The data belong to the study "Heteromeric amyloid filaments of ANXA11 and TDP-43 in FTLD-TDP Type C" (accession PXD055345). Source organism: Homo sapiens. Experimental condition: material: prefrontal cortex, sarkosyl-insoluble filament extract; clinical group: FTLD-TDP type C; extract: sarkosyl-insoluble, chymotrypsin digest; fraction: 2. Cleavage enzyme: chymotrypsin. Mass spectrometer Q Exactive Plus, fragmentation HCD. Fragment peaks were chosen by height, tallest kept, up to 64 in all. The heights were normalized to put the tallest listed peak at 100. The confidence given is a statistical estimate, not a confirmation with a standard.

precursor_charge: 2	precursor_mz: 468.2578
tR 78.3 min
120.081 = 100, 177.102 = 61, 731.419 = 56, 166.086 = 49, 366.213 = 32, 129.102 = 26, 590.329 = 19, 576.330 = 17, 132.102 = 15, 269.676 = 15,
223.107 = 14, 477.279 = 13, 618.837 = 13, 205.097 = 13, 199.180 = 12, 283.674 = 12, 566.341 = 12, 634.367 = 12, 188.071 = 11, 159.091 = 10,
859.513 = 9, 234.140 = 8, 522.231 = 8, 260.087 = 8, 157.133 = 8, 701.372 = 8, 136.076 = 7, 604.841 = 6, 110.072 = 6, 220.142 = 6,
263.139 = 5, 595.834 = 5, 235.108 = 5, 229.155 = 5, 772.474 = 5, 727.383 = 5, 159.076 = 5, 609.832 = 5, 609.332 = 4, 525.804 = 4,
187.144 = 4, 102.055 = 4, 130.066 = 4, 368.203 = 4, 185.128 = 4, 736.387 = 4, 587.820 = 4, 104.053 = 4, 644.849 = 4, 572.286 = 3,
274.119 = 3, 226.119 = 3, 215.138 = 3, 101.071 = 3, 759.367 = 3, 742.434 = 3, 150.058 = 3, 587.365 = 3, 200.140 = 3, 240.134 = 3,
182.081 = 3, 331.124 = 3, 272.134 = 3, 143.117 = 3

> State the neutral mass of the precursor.
934.501 Da = 2 × (m/z − 1.00728).

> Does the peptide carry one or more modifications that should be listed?
Modifications to report: none.

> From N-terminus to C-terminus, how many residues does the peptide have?
8 residues.

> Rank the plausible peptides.
GFPNRVVF (0.95)

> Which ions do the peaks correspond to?
y1 at 166.086; y5 at 634.367; y6 at 731.419; y6^2 at 366.213; b2 at 205.097; a2 at 177.102; int(PNR) at 368.203; int(PNRVV) at 566.341; F immonium at 120.081

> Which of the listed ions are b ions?
b2.

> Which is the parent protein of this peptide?
Myosin-9 (MYH9, P35579), residues 707 to 714.